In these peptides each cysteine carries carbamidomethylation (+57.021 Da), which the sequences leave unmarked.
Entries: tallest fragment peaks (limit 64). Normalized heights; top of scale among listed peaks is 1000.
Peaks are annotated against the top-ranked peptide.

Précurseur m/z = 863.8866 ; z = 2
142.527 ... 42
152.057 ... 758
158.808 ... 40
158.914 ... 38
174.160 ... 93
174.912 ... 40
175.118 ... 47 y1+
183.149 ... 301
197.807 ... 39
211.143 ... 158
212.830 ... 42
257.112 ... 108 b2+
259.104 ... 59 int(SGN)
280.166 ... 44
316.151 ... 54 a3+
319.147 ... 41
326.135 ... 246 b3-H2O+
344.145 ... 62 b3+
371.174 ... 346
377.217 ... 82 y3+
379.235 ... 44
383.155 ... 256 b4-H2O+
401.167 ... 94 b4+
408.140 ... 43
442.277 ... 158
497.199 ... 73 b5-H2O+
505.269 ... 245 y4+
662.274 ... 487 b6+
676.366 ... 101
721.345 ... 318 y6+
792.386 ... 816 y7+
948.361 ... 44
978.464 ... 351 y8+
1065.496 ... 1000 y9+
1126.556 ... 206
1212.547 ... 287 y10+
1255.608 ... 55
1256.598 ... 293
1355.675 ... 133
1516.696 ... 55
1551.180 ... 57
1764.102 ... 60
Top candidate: (+27.99)-LDSGNFSWASEQTTR (fairly high)
Modifications: formylation on the N-terminus | Formula: C73H107N21O28 | Monoisotopic mass: 1725.7594 Da | Matched intensity: 59% | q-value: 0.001 | Taxon: Caenorhabditis elegans

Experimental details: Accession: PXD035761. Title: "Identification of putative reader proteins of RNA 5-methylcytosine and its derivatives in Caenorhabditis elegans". The sample comes from Caenorhabditis elegans. Recorded for this sample: material: whole worm lysate, RNA bait pulldown; time: gravid adult; medium: NGM plates with E. coli HB101. Digestion of the proteins employed trypsin. Analysis was carried out on Q Exactive. Fragment m/z values are singly charged equivalents where a charge could be assigned, and as recorded otherwise.